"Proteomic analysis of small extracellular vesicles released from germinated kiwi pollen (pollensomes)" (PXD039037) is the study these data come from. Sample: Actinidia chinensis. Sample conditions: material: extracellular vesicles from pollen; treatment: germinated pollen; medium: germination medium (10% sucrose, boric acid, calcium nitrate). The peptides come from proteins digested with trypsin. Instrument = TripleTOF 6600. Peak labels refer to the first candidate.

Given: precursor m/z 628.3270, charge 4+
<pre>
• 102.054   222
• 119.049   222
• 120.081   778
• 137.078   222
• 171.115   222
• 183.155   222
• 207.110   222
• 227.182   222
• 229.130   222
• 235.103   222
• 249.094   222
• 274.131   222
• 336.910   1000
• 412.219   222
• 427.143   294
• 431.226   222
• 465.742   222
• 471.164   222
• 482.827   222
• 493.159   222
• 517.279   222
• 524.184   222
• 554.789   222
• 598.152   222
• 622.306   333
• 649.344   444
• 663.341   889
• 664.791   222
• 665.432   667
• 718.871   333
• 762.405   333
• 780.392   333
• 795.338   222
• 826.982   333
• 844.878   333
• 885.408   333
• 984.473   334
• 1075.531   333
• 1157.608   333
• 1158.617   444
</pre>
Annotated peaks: {"imm(F)": 120.081, "y(6)": 663.341, "y(7)": 762.405, "b(10)-H2O": 1075.531, "y(11)": 1157.608, "y(11) iso1": 1158.617}
Sequence: LYQMQASGTLLFPAINVNDSVTK
Chance of being right: 60%
Close rivals: something else (40%)
Observed mass: 2509.279 Da